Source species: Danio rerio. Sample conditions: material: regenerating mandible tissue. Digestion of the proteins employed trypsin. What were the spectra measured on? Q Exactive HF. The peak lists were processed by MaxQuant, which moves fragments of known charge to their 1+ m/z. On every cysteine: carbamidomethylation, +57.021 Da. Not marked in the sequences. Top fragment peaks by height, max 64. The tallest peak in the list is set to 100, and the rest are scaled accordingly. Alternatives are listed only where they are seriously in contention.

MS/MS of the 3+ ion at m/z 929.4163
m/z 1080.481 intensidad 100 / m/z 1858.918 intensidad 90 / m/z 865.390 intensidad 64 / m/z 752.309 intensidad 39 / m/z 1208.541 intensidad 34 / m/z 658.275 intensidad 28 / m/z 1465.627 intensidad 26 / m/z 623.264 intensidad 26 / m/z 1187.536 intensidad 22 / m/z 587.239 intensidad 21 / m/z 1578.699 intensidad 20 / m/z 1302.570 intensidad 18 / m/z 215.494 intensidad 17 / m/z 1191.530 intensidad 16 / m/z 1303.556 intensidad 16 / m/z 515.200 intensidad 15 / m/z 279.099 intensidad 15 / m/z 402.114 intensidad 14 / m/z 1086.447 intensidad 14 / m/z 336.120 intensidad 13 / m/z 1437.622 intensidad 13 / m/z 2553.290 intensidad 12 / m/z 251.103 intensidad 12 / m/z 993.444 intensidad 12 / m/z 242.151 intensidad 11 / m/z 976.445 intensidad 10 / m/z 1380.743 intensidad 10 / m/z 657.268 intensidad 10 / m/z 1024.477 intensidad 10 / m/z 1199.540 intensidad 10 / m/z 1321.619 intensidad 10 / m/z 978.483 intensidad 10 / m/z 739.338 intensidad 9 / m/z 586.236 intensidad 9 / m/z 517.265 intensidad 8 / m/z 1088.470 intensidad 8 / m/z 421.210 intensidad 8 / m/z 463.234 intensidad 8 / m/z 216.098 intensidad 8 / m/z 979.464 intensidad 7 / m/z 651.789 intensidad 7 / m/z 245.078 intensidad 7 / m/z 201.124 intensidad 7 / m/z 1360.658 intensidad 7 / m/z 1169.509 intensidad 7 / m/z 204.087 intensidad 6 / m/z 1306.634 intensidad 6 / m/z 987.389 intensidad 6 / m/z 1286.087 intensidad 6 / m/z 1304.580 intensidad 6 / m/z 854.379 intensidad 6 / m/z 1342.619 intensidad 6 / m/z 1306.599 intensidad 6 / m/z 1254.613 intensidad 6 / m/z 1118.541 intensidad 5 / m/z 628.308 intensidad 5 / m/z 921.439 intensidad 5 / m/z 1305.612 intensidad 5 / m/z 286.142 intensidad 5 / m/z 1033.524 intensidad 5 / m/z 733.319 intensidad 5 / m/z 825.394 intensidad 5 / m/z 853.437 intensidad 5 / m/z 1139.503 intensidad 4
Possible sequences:
1. YDGLNSETHAVDYLQSQLECCGVK (99%)
Modifications: only the fixed ones
Formula: C117H180N32O43S2
Error: -1.9 ppm
Explained intensity: 52%
Bond coverage: 14 of 23
Protein: Tetraspanin-36 (tspan36, Q6NWG0)
Organism: Danio rerio
Residues whose order the peaks leave open: Y1-D2, N5-A10, C21-K24
Peak assignments: 216.098 int. QS; 242.151 int. LQ; 251.103 a2; 279.099 b2; 286.142 int. DGL; 336.120 b3; 463.234 y4; 623.264 y5; 651.789 b12(2+); 733.319 b13(2+); 752.309 y6; 865.390 y7; 993.444 y8; 1080.481 y9; 1088.470 b10; 1169.509 y20(2+); 1187.536 b11; 1191.530 y10-NH3; 1208.541 y10; 1302.570 b12; 1304.580 y11-NH3; 1321.619 y11; 1465.627 b13; 1578.699 b14